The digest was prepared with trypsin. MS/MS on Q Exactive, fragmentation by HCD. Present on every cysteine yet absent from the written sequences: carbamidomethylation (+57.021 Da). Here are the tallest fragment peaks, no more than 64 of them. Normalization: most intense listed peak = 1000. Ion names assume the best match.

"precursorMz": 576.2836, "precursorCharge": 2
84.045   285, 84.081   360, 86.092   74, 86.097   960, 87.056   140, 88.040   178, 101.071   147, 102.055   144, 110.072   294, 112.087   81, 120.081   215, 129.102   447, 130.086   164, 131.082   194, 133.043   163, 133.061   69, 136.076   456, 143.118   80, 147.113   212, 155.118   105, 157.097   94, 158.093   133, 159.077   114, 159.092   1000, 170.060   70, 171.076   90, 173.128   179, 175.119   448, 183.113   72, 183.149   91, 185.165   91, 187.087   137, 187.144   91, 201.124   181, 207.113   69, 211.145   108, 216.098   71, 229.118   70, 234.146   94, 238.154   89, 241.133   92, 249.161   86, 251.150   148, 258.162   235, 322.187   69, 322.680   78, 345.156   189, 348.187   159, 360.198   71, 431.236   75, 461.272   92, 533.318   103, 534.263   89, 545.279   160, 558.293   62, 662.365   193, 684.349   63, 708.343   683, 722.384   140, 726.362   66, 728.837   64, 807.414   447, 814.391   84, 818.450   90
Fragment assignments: imm. Q-17 84.045, imm. N 87.056, imm. Q 101.071, imm. R-17 112.087, a(2) 131.082, imm. Y 136.076, y(1)-17 158.093, b(2) 159.077, imm. W 159.092, y(1) 175.119, b(3) 345.156, y(3) 360.198, y(4) 431.236, y(5) 545.279, y(6) 708.343, y(7) 807.414
Proposed sequence: SAWVYNAGQR (confidence 0.99)
Molecular formula: C51H74N16O15
Calculated mass: 1150.5520 Da
Precursor mass error: +0.6 ppm
Bonds covered: 7 of 9
Order not fixed by the main ion series: S1-A2, G8-Q9